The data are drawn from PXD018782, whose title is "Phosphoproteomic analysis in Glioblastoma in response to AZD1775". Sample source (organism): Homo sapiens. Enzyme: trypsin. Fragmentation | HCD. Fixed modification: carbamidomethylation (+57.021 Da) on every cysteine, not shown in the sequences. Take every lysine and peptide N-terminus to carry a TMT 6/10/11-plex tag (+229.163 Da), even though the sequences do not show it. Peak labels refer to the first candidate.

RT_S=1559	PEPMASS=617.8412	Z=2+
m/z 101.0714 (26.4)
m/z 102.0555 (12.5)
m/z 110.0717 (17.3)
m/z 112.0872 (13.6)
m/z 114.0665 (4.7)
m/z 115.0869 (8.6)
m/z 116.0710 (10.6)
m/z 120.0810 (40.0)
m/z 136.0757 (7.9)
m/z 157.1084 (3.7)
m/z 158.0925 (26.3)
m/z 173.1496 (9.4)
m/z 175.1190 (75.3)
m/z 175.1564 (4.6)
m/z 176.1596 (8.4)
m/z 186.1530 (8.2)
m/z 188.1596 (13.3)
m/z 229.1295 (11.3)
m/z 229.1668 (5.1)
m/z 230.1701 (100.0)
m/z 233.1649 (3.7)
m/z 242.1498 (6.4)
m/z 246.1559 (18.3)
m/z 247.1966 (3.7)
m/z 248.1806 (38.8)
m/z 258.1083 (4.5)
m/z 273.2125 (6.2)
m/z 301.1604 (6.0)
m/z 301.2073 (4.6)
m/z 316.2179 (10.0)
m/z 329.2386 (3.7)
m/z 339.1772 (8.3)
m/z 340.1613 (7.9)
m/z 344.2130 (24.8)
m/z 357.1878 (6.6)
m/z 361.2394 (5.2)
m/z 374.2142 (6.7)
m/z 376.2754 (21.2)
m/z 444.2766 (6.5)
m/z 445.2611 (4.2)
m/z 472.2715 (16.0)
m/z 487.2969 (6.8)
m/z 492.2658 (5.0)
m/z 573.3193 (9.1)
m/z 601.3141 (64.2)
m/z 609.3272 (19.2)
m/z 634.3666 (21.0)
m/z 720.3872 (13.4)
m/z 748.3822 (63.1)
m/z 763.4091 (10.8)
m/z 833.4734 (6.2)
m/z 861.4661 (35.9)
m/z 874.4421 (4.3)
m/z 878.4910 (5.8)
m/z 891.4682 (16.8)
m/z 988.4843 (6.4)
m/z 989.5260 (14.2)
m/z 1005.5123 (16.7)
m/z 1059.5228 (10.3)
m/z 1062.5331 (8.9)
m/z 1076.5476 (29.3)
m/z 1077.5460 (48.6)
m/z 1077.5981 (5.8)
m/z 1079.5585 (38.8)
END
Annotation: [(230.1701, "intact tag"), (175.1190, "y1"), (601.3141, "b3"), (748.3822, "b4"), (120.0810, "Imm-F"), (861.4661, "b5"), (101.0714, "Imm-Q"), (158.0925, "y1-NH3"), (344.2130, "b1"), (634.3666, "y5"), (609.3272, "precursor-NH3(2+)"), (246.1559, "y2"), (891.4682, "y7"), (472.2715, "b2"), (989.5260, "b6"), (112.0872, "Imm-R-NH3"), (720.3872, "a4"), (102.0555, "Imm-E"), (229.1295, "y2-NH3"), (763.4091, "y6"), (316.2179, "a1"), (573.3193, "a3"), (487.2969, "y4"), (374.2142, "y3"), (357.1878, "y3-NH3"), (444.2766, "a2"), (242.1498, "int. LQ"), (833.4734, "a5"), (258.1083, "int. QE"), (874.4421, "y7-NH3"), (157.1084, "y1-H2O")]
Likeliest peptide: NQEFLQAR
Posterior probability: 99%
Other possibilities: -
Modifications: only the fixed ones
Formula: C51[13C]4H88N15[15N]O16
Precursor mass error: +0.8 ppm
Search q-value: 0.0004
From protein: Nestin (NES, P48681)
Species: Homo sapiens